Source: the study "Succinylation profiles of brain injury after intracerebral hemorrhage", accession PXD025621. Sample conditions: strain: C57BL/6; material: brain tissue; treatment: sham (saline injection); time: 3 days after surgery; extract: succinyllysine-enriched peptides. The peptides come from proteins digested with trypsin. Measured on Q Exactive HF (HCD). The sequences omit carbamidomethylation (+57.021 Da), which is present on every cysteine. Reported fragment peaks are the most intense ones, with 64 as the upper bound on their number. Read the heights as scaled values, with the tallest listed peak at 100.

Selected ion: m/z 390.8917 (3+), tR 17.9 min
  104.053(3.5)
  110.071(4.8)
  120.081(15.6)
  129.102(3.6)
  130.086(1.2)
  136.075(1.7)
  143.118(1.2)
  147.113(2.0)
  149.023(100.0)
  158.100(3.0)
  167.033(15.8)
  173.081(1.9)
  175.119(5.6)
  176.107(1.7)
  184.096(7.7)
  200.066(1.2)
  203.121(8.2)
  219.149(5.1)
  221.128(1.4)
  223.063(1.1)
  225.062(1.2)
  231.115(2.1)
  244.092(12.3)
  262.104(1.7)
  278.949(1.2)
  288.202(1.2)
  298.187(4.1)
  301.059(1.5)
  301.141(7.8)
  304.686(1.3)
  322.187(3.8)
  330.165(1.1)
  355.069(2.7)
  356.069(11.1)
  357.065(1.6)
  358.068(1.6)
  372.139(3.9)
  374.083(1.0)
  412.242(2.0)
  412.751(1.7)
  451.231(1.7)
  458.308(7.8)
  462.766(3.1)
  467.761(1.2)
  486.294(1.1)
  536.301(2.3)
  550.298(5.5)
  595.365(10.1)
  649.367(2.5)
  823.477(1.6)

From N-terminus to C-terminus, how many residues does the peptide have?
9 amino acid residues.

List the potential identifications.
{"VFTK(succ)HGLLR": "near certain, 99%"}

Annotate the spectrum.
imm(H) 110.071
imm(F) 120.081
y1 175.119
a2 219.149
y2 288.202
y5^2+ 298.187
y6^2+ 412.242
y4 458.308
y7^2+ 462.766
y8^2+ 536.301
y5 595.365
y6 823.477